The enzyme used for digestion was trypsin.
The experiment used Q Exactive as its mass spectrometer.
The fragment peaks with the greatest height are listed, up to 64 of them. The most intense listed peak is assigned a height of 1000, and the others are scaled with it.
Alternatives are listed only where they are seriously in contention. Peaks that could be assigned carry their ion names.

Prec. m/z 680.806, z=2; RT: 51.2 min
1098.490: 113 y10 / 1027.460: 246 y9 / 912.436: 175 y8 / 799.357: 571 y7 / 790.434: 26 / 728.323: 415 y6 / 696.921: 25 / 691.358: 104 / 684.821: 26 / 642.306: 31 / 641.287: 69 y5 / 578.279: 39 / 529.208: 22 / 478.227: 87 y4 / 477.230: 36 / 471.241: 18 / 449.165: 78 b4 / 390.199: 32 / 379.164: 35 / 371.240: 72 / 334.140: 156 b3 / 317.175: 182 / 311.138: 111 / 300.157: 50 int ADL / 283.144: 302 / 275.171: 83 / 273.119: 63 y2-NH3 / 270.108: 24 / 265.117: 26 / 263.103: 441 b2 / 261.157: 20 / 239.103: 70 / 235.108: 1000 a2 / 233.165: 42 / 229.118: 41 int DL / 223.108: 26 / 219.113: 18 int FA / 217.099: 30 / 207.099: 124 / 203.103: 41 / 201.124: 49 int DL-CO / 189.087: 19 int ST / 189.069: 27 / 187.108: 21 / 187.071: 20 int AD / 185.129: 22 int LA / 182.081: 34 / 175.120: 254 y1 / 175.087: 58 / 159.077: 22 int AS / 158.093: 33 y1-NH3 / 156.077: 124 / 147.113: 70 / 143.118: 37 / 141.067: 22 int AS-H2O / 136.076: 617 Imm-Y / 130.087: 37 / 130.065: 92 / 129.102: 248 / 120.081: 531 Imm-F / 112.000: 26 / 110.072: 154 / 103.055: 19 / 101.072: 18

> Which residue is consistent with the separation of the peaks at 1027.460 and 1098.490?
gap=71.030; residue=alanine (A); residue mass=71.037

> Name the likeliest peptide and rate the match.
DFADLASYSTDR
Assignment confidence: secure

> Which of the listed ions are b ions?
b2, b3 and b4.

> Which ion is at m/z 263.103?
At m/z 263.103: b2, corresponding to the first 2 residues (DF), charge 1+.

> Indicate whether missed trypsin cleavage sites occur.
There are none.

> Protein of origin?
C4 zinc finger (TPE_2193, S5ZPV8, Treponema pedis), residues 42 to 53.